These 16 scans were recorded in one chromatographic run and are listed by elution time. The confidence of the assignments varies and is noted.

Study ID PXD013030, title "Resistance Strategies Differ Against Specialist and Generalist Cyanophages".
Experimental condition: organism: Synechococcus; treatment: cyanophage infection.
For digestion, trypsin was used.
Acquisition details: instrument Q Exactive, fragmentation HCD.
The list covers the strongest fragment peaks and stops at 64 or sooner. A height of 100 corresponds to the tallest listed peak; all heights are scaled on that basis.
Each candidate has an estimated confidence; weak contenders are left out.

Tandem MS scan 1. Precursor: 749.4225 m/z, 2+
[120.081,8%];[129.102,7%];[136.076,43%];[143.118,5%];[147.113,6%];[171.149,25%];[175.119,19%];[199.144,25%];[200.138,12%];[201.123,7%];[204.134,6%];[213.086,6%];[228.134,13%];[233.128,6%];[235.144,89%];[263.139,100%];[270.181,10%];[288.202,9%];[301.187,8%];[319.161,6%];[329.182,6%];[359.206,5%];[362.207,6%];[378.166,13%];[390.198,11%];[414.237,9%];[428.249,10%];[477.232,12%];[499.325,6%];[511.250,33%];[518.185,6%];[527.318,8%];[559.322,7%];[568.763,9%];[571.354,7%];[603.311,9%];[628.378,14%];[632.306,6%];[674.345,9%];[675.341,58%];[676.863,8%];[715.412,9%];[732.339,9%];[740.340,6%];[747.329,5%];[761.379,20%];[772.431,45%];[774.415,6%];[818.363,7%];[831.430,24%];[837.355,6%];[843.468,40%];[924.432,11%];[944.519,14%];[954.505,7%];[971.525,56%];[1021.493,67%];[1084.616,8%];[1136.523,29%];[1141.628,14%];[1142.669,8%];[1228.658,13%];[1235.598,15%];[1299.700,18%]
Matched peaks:
171.149	a2
175.119	y1
199.144	b2
270.181	b3
288.202	y2
329.182	int(ASGI)
414.237	b5
499.325	a6
527.318	b6
571.354	y5
628.378	y6
715.412	y7
772.431	y8
843.468	y9
954.505	y10-NH3
971.525	y10
1084.616	y11
1141.628	y12
1228.658	y13
1299.700	y14
Hits: {"VVASGIQAGSGPSVIR": "99%"}
Formula: C64H112N20O21 | Observed mass: 1496.830 Da | Order not shown by the fragments: P12-V14

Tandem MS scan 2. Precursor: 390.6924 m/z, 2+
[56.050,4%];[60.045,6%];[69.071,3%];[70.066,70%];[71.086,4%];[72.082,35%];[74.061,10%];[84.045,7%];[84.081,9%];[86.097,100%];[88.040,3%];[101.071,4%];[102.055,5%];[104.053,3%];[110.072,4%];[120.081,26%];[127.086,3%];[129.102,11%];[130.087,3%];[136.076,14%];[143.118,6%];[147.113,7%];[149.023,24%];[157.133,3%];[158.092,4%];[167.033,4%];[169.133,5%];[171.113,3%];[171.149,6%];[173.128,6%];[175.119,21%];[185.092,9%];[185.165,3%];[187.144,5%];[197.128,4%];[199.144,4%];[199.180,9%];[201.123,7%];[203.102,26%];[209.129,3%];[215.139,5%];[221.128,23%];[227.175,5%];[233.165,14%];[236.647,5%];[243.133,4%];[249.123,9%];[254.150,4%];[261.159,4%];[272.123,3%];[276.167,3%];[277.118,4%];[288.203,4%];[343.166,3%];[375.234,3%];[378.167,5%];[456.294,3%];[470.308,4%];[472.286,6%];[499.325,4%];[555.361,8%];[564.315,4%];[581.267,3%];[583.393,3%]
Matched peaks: nothing assigned
Hits: not identified
Observed mass: 779.370 Da

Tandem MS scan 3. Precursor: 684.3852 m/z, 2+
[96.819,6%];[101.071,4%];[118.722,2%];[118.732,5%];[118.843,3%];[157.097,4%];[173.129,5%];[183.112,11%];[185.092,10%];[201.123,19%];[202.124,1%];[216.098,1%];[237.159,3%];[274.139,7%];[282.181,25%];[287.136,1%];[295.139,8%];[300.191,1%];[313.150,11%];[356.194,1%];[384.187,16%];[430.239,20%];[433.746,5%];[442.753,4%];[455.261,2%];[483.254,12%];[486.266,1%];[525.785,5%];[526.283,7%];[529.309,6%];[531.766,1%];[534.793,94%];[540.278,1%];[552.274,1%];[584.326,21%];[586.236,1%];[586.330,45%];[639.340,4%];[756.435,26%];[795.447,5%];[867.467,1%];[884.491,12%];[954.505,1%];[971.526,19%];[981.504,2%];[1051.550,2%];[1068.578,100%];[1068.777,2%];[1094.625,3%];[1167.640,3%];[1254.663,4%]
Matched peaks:
101.071	immonium Q
157.097	int(VG)
173.129	a2
183.112	b2-H2O
185.092	int(PS)
201.123	b2
216.098	int(SQ)
274.139	y3
282.181	b3-H2O
287.136	int(SQA)
295.139	int(PSQ-H2O)
300.191	b3
313.150	int(PSQ)
356.194	int(QAVG)
384.187	int(PSQA)
430.239	y4
433.746	y9-H2O^2
442.753	y9^2
483.254	int(PSQAV)
486.266	y10^2
525.785	y11-H2O^2
526.283	y11-NH3^2
529.309	y5
534.793	y11^2
540.278	int(PSQAVG)
584.326	y12^2
586.330	y6
756.435	y8
867.467	y9-NH3
884.491	y9
954.505	y10-NH3
971.526	y10
1051.550	y11-NH3
1068.578	y11
1094.625	b11
1167.640	y12
Hits: {"ISVPSQAVGVRPSA": "99%"}
Formula: C59H102N18O19 | Observed mass: 1366.756 Da | Order not shown by the fragments: I1-S2, A7-V8, P12-A14

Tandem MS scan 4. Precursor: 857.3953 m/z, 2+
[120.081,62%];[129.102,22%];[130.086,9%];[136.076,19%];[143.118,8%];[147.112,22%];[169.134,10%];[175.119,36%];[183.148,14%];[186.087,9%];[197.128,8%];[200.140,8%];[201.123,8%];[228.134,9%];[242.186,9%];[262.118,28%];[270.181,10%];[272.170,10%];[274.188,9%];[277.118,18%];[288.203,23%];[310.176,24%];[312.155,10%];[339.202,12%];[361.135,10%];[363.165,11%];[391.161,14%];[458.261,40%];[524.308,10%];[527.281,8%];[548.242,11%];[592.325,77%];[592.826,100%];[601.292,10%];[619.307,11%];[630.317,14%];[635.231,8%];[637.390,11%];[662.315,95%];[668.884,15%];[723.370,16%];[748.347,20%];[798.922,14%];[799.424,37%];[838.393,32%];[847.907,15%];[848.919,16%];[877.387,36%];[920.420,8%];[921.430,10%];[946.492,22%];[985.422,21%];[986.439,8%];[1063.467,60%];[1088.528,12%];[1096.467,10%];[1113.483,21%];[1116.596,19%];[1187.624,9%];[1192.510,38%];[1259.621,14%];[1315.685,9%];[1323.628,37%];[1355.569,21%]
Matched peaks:
120.081	immonium F
129.102	y1-H2O
130.086	y1-NH3
136.076	immonium Y
147.112	y1
262.118	b3
310.176	y2
339.202	int(PIQ)
363.165	a4
391.161	b4
548.242	y9-H2O^2
601.292	b6
630.317	y11-CH4SO^2
662.315	y11^2
723.370	y6
838.393	y7
921.430	y8-CH4SO
985.422	y8
1096.467	y9-NH3
1113.483	y9
1259.621	y11-CH4SO
1323.628	y11
Hits: {"GGFEPIQM(ox)N(deam)GQEVYK": "99%"}
Formula: C75H112N18O26S | Observed mass: 1712.776 Da | Order not shown by the fragments: G1-F3, P5-I6, G10-V13

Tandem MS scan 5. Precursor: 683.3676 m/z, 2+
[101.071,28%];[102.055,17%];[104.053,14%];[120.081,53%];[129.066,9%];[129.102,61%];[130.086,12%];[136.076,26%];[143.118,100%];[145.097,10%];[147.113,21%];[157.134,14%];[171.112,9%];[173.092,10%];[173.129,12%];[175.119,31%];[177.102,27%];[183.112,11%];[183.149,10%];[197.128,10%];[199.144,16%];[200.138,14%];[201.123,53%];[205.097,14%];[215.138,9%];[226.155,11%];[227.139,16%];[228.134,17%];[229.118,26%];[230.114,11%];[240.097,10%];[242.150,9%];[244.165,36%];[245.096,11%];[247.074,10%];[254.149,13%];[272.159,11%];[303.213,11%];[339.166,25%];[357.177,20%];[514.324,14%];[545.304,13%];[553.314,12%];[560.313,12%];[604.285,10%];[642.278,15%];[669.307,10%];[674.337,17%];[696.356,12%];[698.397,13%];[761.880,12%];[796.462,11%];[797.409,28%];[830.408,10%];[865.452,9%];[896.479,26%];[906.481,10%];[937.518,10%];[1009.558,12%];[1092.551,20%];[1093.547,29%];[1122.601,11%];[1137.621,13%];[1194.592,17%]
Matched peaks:
101.071	immonium Q
102.055	a1
104.053	immonium M
129.102	y1-H2O
130.086	y1-NH3
147.113	y1
201.123	a2
229.118	b2
339.166	b3-H2O
357.177	b3
560.313	y10-H2O^2
696.356	y6
797.409	y7
896.479	y8
1009.558	y9
1137.621	y10
Hits: {"EVQIVTTAM(diox)TLK": "85%", "none of these": "15%"}
Formula: C58H104N14O21S | Observed mass: 1364.721 Da | Order not shown by the fragments: E1-V2, T7-L11

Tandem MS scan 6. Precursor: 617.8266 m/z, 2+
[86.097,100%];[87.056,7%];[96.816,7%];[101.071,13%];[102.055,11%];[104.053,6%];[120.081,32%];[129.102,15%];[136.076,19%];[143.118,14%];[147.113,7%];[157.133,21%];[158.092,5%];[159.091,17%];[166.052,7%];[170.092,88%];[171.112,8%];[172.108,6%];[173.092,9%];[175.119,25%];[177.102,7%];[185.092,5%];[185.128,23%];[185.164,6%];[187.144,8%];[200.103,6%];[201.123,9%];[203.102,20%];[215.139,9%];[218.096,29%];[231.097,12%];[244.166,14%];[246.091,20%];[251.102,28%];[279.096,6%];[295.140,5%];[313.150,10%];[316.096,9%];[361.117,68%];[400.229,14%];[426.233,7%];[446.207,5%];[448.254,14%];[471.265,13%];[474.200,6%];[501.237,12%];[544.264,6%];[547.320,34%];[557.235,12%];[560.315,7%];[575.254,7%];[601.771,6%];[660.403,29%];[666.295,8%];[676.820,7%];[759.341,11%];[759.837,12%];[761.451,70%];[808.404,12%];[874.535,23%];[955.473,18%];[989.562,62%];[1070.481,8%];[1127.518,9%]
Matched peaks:
86.097	immonium L/I
87.056	a1
104.053	immonium M
158.092	y1-NH3
173.092	int(TA)
175.119	y1
185.092	int(TT-H2O)
187.144	int(IT-CO)
201.123	int(VT)
203.102	int(TT)
215.139	int(IT)
218.096	a2
246.091	b2
361.117	b3
446.207	a4
448.254	y4
474.200	b4
547.320	y5
557.235	b5-H2O
575.254	b5
660.403	y6
761.451	y7
874.535	y8
989.562	y9
Hits: {"(cam)-GMDITIVTTAR": "65%", "GM(cam)DITIVTTAR": "5%", "none of these": "30%"}
Observed mass: 1233.639 Da

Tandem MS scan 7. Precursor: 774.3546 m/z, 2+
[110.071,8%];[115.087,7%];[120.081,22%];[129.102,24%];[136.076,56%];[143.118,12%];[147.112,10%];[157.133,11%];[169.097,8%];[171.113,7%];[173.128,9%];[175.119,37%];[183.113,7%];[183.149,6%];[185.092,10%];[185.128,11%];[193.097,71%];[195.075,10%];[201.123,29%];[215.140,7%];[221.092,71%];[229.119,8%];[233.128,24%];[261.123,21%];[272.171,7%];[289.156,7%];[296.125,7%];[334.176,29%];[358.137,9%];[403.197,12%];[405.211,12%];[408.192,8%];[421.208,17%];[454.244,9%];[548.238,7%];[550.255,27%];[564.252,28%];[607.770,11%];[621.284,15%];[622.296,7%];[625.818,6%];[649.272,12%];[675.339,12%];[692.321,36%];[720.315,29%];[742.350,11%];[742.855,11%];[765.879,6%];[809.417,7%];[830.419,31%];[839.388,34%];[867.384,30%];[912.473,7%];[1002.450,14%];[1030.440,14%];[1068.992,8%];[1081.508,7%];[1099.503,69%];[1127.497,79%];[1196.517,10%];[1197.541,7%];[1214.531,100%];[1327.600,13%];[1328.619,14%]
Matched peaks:
120.081	immonium F
136.076	immonium Y
173.128	int(IS-CO)
175.119	y1
183.113	int(IS-H2O)
185.092	int(SP)
193.097	a2
201.123	int(IS)
221.092	b2
233.128	int(PY-CO)
261.123	int(PY)
334.176	b3
403.197	b4-H2O
405.211	y3
408.192	int(PYF)
421.208	b4
564.252	y9^2
607.770	y10^2
649.272	y5
720.315	y6
867.384	y7
1030.440	y8
1127.497	y9
1196.517	y10-H2O
1214.531	y10
Hits: {"GYISPYFAT(fo)DTER": "30%", "GYIS(fo)PYFATDTER": "10%", "GYISPYFATDT(fo)ER": "10%", "none of these": "50%"}
Observed mass: 1546.695 Da

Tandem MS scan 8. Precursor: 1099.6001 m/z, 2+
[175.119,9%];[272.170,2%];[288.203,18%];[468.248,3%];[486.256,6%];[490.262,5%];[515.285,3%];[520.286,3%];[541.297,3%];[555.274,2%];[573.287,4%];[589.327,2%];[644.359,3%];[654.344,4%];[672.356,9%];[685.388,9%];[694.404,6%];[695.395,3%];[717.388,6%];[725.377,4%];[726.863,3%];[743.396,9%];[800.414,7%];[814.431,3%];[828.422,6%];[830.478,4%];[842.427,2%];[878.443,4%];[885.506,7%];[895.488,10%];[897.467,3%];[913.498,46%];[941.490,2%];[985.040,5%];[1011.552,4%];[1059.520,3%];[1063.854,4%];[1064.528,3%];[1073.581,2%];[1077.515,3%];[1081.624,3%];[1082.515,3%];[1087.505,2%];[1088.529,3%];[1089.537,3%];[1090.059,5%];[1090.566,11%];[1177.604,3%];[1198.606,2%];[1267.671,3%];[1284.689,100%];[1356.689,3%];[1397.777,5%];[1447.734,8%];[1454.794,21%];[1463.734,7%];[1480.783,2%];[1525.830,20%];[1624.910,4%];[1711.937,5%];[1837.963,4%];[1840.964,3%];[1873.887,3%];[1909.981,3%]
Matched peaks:
175.119	y1
288.203	y2
468.248	b4-H2O
486.256	b4
490.262	y4
555.274	b5-H2O
573.287	b5
589.327	y5
644.359	a6
654.344	b6-H2O
672.356	b6
717.388	y6
725.377	b7-H2O
743.396	b7
800.414	b8
830.478	y7
885.506	a9
895.488	b9-H2O
913.498	b9
985.040	y19^2
1267.671	y12-NH3
1284.689	y12
1397.777	y13
1454.794	y14
1480.783	b15
1525.830	y15
1624.910	y16
1711.937	y17
1840.964	y18
1909.981	b19
Hits: {"VEKESVAGIPNSGVIQVSDLR as its M+1 isotope": "99%"}
Formula: C94H161N27O33 | Observed mass: 2197.186 Da (M+1 peak) | Order not shown by the fragments: V1-E2, P10-V14, S18-D19

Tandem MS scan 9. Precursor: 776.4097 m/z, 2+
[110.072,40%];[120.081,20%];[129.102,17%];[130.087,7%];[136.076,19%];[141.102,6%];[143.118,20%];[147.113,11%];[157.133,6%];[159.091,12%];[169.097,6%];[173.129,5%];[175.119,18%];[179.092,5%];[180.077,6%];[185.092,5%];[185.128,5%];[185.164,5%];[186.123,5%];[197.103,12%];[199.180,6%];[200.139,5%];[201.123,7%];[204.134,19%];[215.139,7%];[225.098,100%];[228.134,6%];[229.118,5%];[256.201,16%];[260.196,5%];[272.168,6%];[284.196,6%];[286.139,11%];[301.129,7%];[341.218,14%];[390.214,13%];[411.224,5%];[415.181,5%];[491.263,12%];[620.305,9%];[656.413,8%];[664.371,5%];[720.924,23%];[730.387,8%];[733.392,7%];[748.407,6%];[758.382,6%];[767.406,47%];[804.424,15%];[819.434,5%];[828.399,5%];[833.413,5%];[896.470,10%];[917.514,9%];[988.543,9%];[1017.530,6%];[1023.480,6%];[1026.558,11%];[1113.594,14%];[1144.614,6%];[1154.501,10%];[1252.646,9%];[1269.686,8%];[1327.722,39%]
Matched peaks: nothing assigned
Hits: not identified
Observed mass: 1550.805 Da

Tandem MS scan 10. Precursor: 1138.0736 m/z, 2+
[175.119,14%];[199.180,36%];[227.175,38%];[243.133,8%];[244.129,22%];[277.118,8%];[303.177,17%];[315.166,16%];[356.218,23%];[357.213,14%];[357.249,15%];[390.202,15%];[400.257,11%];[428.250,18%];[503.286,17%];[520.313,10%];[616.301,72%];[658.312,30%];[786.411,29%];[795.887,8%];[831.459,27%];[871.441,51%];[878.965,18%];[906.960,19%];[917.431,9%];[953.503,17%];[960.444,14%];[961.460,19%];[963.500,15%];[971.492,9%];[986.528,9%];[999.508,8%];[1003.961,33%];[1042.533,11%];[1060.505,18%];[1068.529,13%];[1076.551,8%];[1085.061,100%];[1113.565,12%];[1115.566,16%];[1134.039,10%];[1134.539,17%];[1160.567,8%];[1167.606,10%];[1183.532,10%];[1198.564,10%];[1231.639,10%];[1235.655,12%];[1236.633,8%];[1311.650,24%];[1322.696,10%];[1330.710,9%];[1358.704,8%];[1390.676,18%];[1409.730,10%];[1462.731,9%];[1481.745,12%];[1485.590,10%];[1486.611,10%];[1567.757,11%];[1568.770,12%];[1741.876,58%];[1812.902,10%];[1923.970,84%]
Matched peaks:
175.119	y1
199.180	a2
227.175	b2
303.177	y2
616.301	y5
786.411	y7
986.528	y9
1115.566	y10
Hits: {"LLLSTDDGETIETVGIPTDQR as its M+2 isotope": "85%", "none of these": "15%"}
Formula: C96H161N25O38 | Observed mass: 2274.133 Da (M+2 peak) | Order not shown by the fragments: L3-I11, T13-V14, G15-I16, P17-D19

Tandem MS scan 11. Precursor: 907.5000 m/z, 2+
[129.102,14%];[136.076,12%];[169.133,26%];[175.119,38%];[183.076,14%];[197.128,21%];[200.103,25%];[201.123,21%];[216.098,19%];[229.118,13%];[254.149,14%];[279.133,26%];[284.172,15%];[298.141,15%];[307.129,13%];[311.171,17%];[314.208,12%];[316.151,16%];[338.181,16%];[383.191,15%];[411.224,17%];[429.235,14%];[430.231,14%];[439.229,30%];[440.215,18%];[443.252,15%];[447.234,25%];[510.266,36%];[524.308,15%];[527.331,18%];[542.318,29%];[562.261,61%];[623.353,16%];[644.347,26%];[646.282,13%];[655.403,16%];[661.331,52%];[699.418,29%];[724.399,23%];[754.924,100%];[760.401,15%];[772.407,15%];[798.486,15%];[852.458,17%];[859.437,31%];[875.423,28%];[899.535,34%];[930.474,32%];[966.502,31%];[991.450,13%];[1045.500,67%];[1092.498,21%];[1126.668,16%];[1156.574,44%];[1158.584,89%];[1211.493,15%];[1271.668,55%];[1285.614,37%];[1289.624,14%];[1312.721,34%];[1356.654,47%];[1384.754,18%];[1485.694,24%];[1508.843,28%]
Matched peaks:
175.119	y1
201.123	a2
229.118	b2
298.141	b3-H2O
314.208	int(SLL)
316.151	b3
411.224	b4-H2O
429.235	b4
443.252	int(ESLL)
524.308	b5-H2O
542.318	b5
644.347	y6
655.403	b6
772.407	y7
859.437	y8
930.474	y9
1045.500	y10
1158.584	y11
1271.668	y12
1384.754	y13
Hits: {"VESLLILDASQGQNGLR as its M+1 isotope": "99%"}
Formula: C77H133N23O27 | Observed mass: 1812.985 Da (M+1 peak) | Order not shown by the fragments: V1-E2, G12-L16

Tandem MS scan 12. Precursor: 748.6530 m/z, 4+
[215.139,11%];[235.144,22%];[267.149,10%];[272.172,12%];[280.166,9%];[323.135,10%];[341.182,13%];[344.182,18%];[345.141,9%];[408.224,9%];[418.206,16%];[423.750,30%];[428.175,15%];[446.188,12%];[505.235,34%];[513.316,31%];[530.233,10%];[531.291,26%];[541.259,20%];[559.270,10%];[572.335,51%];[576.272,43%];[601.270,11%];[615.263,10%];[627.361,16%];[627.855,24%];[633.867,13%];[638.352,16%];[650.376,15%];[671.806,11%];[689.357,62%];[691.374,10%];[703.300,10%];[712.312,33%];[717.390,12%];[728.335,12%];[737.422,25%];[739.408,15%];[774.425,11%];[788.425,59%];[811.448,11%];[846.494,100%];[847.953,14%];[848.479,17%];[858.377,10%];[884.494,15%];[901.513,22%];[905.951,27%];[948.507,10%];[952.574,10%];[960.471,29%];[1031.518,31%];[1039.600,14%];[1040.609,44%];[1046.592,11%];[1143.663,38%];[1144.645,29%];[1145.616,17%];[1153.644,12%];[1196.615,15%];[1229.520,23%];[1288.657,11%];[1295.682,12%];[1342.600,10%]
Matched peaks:
341.182	int(PDK)
345.141	b3
423.750	y7^2
428.175	b4-H2O
446.188	b4
513.316	y4
541.259	b5-H2O
559.270	b5
572.335	y10^2
627.361	y11-H2O^2
627.855	y11-NH3^2
638.352	int(PDKPSI)
650.376	y5
774.425	y13^2
846.494	y7
847.953	y14^2
1143.663	y10
1196.615	b11
1295.682	b12
Hits: {"SEQTLPDKPSIVFFEQPSIPVHPLQR as its M+2 isotope": "90%"}
Formula: C137H213N35O40 | Observed mass: 2990.583 Da (M+2 peak) | Order not shown by the fragments: S1-Q3, P6-I11, F14-Q16, P17-I19, P20-V21, P23-R26

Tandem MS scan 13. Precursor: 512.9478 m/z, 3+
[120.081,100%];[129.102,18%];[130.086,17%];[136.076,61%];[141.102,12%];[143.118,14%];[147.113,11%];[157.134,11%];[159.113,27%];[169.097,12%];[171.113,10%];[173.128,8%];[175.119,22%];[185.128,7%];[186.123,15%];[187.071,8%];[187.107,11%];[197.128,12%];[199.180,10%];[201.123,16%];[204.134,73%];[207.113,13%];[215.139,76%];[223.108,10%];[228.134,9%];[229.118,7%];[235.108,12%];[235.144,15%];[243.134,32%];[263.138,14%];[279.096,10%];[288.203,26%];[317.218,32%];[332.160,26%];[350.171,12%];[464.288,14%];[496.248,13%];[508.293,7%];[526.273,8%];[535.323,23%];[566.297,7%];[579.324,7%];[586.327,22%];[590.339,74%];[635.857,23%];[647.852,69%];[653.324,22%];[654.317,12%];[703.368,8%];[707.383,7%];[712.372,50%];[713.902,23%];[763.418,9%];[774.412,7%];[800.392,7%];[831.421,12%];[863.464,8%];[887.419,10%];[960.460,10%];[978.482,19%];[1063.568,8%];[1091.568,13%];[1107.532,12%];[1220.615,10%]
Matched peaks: nothing assigned
Hits: no reliable match
Observed mass: 1535.822 Da

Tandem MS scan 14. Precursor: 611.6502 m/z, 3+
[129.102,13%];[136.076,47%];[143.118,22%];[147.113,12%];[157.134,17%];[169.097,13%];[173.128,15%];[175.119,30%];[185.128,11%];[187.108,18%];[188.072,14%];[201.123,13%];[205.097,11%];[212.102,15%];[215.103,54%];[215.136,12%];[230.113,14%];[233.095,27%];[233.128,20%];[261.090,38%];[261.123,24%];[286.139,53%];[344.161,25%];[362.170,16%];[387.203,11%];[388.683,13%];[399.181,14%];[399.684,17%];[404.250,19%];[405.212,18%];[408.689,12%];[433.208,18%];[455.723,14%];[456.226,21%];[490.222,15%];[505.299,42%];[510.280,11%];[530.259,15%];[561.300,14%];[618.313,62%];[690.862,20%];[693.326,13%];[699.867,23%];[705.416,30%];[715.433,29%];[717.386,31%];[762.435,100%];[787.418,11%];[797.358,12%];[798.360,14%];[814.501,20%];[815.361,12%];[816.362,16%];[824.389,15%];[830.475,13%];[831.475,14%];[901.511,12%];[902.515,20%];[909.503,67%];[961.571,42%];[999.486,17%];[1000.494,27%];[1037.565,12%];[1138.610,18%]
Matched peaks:
129.102	y1-H2O
136.076	immonium Y
147.113	y1
173.128	int(SI-CO)
187.108	a2
201.123	int(SI)
205.097	int(FG)
212.102	int(TQ-H2O)
215.103	b2
230.113	int(TQ)
233.128	int(PY-CO)
261.123	int(PY)
286.139	b3
344.161	int(PYT-H2O)
362.170	int(PYT)
404.250	y4
405.212	a4
433.208	b4
505.299	y5
510.280	y10-H2O^2
530.259	b5
561.300	y11-NH3^2
690.862	y13-H2O^2
693.326	b6
699.867	y13^2
705.416	y7
762.435	y8
909.503	y9
1037.565	y10
1138.610	y11
Hits: {"VDAFPYTQFGSITGSLK as its M+2 isotope": "99%"}
Formula: C85H127N19O26 | Observed mass: 1831.929 Da (M+2 peak) | Order not shown by the fragments: V1-D2, S11-I12, G14-L16

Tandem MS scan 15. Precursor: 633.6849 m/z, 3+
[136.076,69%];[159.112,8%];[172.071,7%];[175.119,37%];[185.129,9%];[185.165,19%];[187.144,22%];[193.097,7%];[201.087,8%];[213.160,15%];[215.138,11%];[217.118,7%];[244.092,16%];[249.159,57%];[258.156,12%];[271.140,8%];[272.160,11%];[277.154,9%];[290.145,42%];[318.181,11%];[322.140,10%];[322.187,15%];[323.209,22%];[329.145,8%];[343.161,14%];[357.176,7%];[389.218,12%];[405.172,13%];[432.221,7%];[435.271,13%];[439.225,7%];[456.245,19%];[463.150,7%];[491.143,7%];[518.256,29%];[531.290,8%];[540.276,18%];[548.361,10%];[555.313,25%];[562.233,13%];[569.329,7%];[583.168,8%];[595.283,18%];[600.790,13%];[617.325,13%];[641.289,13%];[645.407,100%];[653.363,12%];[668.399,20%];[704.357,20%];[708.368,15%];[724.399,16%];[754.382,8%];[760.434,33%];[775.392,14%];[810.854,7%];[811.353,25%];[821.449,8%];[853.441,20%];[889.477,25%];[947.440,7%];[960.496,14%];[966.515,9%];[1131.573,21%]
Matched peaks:
175.119	y1
185.165	a2
213.160	b2
271.140	int(VGN)
322.187	y2
323.209	y5^2
343.161	int(DQV)
357.176	int(LDQ)
435.271	y3
456.245	b4
555.313	b5
645.407	y5
668.399	b6
760.434	y6
889.477	y7
1131.573	y10
Hits: {"VLDQVIVGNAEDPLLFR as its M+1 isotope": "99%"}
Formula: C86H140N22O26 | Observed mass: 1898.033 Da (M+1 peak) | Order not shown by the fragments: V1-L2, D3-Q4, G8-A10, P13-L14

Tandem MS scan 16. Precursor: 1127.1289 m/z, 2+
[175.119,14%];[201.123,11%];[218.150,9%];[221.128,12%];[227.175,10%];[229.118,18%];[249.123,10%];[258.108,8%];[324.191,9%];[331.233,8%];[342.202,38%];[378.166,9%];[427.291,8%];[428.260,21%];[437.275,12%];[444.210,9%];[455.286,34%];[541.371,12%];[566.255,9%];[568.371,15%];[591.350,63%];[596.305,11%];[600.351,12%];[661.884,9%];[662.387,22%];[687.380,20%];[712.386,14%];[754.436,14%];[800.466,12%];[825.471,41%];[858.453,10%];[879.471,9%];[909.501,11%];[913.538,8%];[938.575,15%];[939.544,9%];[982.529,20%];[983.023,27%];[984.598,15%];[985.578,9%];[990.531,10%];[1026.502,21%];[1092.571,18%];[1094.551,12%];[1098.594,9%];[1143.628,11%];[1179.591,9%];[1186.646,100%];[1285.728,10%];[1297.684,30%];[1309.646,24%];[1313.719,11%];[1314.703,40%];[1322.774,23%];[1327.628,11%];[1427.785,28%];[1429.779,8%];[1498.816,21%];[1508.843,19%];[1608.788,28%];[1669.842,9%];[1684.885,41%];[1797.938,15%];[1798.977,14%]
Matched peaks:
201.123	a2
218.150	y2
227.175	int(LL)
229.118	b2
258.108	int(QE)
324.191	b3-H2O
331.233	y3
342.202	b3
427.291	a4
437.275	b4-H2O
455.286	b4
568.371	b5
591.350	y5
596.305	int(PVQEAA)
662.387	y6
754.436	b7
825.471	b8
990.531	y9
1186.646	y11
1297.684	y12-NH3
1314.703	y12
1427.785	y13
1498.816	y14
1684.885	y16
Hits: {"EVLLLGEAIQPVQEAAPYLAK as its M+1 isotope": "99%"}
Formula: C104H170N24O31 | Observed mass: 2252.243 Da (M+1 peak) | Order not shown by the fragments: E1-V2, G6-E7, P11-V12, Q13-A15, P17-Y18, A20-K21